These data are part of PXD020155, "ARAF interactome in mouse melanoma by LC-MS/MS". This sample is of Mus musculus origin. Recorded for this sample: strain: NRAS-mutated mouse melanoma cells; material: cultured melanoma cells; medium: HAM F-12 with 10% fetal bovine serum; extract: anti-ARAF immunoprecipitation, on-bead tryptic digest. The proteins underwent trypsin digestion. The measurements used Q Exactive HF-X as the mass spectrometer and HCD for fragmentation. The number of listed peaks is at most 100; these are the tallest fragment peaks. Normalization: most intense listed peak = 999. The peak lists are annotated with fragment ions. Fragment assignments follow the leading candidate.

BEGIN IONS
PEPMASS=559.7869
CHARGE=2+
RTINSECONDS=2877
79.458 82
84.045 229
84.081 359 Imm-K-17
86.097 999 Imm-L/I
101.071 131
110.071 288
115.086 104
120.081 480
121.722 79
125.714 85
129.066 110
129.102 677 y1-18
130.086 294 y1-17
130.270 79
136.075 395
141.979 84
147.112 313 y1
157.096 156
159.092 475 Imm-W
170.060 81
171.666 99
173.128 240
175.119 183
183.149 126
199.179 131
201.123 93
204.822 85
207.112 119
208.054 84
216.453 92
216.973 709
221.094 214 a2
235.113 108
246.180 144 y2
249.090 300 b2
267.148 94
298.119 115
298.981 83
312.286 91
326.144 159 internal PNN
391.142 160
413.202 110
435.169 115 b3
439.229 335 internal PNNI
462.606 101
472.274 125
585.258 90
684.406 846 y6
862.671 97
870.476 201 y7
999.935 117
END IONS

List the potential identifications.
  M[+15.9949]TWPNNIVK | near certain, 99%

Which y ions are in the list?
y1, y2, y6 and y7.

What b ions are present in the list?
b2 and b3.

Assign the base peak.
What appears at m/z 86.097 is Imm-L/I, namely the immonium ion of leucine or isoleucine.

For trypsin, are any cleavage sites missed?
Zero missed sites.